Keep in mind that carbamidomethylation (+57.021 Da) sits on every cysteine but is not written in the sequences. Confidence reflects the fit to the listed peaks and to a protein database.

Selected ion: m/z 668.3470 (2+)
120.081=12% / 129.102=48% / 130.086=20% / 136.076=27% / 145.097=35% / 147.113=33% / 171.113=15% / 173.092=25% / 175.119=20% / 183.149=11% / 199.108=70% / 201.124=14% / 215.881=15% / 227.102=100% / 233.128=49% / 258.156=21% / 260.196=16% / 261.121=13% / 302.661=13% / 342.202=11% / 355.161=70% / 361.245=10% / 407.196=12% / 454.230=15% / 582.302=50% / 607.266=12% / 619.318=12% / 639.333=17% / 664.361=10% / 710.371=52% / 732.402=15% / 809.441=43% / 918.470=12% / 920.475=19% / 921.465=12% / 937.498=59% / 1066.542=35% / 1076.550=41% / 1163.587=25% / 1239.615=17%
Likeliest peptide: ATPEQVAS[+27.9949]YTLK 85% or anything else 15%
Theoretical neutral mass: 1334.6718 Da
Mass error: +5.7 ppm
Matched intensity: 71%
Bonds covered: 9 of 11
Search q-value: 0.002
Assigned peaks: 227.10 -> internal-PE, 355.16 -> internal-PEQ, 199.11 -> internal-TP, 937.50 -> y8, 710.37 -> y6, 582.30 -> y10^2+, 129.10 -> y1-H2O, 809.44 -> y7, 145.10 -> a2, 1066.54 -> y9, 147.11 -> y1, 136.08 -> immonium Y, 173.09 -> b2, 1163.59 -> y10, 130.09 -> y1-NH3, 920.48 -> y8-NH3, 639.33 -> y5, 260.20 -> y2, 454.23 -> internal-PEQV, 171.11 -> internal-VA, 361.25 -> y3

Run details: Sampled organism(s): Brachypodium distachyon. Sample details: material: leaf; health: healthy; extract: co-immunoprecipitation eluate, in-gel trypsin digest. Digested with trypsin. Fragmentation by HCD; spectra measured on Q Exactive HF.